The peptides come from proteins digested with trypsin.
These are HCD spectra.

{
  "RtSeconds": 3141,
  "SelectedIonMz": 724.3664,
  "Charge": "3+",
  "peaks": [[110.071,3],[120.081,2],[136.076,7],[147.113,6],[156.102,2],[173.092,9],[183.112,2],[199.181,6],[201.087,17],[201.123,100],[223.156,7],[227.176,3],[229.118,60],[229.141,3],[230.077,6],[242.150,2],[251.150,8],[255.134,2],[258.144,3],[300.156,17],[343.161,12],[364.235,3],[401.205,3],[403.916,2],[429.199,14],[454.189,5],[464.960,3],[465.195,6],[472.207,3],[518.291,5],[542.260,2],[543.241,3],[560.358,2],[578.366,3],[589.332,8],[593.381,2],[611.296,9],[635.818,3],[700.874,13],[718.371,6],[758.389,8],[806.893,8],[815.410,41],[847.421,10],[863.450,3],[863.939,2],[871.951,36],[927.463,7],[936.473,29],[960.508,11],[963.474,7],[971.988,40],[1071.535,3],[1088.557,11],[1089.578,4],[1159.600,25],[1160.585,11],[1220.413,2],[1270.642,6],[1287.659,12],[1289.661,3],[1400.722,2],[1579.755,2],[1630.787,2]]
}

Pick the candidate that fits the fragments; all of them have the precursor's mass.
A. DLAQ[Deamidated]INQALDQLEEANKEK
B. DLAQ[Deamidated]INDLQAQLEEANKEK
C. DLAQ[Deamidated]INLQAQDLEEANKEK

Selected: B, DLAQ[Deamidated]INDLQAQLEEANKEK.

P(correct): 99%
Explained peaks: 147.11 y1; 173.09 AQ[Deamidated]-CO internal; 201.09 AQ[Deamidated] internal; 201.12 a2; 229.12 b2; 230.08 ND internal; 242.15 LQ internal; 258.14 y2-H2O; 300.16 b3; 343.16 IND internal; 401.21 a4; 429.20 b4; 472.21 Q[Deamidated]IND internal; 518.29 y4; 589.33 y5; 635.82 y11-NH3 2+; 700.87 y12 2+; 718.37 y6; 758.39 y13 2+; 806.89 y14-NH3 2+; 815.41 y14 2+; 847.42 y7; 863.45 y15-NH3 2+; 871.95 y15 2+; 927.46 y16-H2O 2+; 936.47 y16 2+; 960.51 y8; 963.47 y17-NH3 2+; 971.99 y17 2+; 1071.54 y9-NH3; 1088.56 y9; 1159.60 y10; 1270.64 y11-NH3; 1287.66 y11; 1400.72 y12